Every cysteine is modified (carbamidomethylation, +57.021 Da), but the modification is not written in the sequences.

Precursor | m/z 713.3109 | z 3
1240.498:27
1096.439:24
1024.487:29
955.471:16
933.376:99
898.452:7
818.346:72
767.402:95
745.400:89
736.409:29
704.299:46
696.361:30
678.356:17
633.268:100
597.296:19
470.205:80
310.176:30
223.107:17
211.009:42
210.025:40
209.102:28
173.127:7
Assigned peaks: 310.176 -> y2 +YK, 470.205 -> y3 +C, 633.268 -> y4 +Y, 704.299 -> y5 +A, 818.346 -> y6 +N, 933.376 -> y7 +D, 1096.439 -> y8 +Y, 1240.498 -> y10 +GS, 597.296 -> b6, 696.361 -> b7 +V, 767.402 -> b8 +A, 898.452 -> b9 +M, 955.471 -> b10 +G, 678.356 -> b7-H2O, 1024.487 -> b11-H2O, 173.127 -> a2
Top hit: VTASHTVAMGSYDNAYCYK
Confidence: 90%
Modifications: only the fixed ones | Theoretical neutral mass: 2136.9245 Da | Precursor error: -6.4 ppm | Explained intensity: 74% | Bond coverage: 12 of 18 | Protein match: Cytosine deaminase / isoguanine deaminase (codA, Q88I13) | Location: 238-256 | Protein's organism: Pseudomonas putida | Order taken from the database: V1-T6, Y18-K19

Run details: The sample derives from Pseudomonas putida KT2440. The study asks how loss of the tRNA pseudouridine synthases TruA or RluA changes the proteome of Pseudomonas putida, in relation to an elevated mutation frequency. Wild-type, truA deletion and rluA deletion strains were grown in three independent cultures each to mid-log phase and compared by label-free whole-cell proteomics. Conditions of this sample: strain: PaW85 (KT2440 isogenic); material: whole cells; genotype: rluA deletion; medium: M9 glucose + casamino acids; time: mid-log phase. Enzyme used for proteolysis: trypsin. Mass spectrometer used: LTQ Orbitrap XL.